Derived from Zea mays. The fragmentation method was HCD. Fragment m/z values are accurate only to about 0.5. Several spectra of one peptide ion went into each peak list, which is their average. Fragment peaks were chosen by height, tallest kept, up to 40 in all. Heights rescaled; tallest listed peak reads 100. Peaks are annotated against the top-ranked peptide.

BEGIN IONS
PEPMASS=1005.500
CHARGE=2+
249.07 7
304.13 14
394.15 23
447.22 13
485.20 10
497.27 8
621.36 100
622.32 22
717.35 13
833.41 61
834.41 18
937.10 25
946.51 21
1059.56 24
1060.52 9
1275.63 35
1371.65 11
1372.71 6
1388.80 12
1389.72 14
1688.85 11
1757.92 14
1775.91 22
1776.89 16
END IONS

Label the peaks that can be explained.
621.36 -> y5; 833.41 -> y7; 946.51 -> y8; 1059.56 -> y9; 1275.63 -> y11; 1388.80 -> y12; 1688.85 -> y15; 1775.91 -> y16; 937.10 -> y17^2+; 622.32 -> b6; 1389.72 -> b13; 1757.92 -> y16-H2O; 717.35 -> b7-H2O; 1371.65 -> b13-H2O; 304.13 -> y2 or b3-H2O; 834.41 -> y7 iso1; 1060.52 -> y9 iso1; 1776.89 -> y16 iso1

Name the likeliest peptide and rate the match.
HPSDANLSELLPDGFLER
Reliability: very high
Also possible: n/a

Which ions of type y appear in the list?
y5, y7, y8, y9, y11, y12, y15, y16 and y17.